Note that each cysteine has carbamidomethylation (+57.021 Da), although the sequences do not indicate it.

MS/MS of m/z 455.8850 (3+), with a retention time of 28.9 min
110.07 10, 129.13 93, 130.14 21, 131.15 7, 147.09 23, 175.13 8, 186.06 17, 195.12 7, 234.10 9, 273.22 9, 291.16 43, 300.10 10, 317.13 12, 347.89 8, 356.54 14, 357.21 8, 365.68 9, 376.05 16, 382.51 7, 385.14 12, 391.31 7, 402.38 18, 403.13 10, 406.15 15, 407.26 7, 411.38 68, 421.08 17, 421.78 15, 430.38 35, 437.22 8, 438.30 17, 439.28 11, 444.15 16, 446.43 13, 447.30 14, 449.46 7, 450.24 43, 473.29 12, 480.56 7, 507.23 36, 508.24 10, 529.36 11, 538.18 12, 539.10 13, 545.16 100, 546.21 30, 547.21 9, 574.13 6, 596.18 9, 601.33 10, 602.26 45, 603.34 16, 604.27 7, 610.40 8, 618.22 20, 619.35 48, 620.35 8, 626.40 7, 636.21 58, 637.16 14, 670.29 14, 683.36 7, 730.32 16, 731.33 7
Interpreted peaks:
| m/z | ion |
|---|---|
| 147.09 | y1 |
| 234.10 | y2 |
| 291.16 | y3 |
| 406.15 | y4 |
| 507.23 | y5 |
| 636.21 | y6 |
| 411.38 | y8²⁺ |
| 317.13 | b2 |
| 545.16 | b4 |
| 602.26 | b5 |
| 730.32 | b6 |
| 365.68 | b6²⁺ |
| 430.38 | b7²⁺ |
| 538.18 | b9²⁺ |
| 610.40 | b11²⁺ |
| 129.13 | y1-H2O |
| 300.10 | b2-NH3 |
| 529.36 | b9-H2O²⁺ |
| 601.33 | b11-H2O²⁺ |
| 273.22 | b4²⁺ or y3-H2O |
| 450.24 | precursor-H2O³⁺ |
| 508.24 | y5 M+1 |
| 546.21 | b4 M+1 |
| 637.16 | y6 M+1 |
| 731.33 | b6 M+1 |
Top candidate: CRLDGKETDGSK
Probability correct: 0.99
Formula: C53H92N18O22S | Error: -1.7 ppm | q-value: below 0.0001 | Protein match: 3'-5' exoribonuclease 1 (Eri1, Q7TMF2) | Position in protein: 37-48 | Organism: Mus musculus | Order taken from the database: C1-R2, L3-D4

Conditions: The sample material stems from Mus musculus. Recorded for this sample: material: foetal testis; time: embryonic day 16.5; genotype: Spocd1 HA-tagged (Spocd1HA/+); treatment: benzonase; extract: anti-HA immunoprecipitation. The enzyme used for digestion was trypsin. Setup: Orbitrap Fusion Lumos, HCD. Fragment tolerance: 0.5 m/z.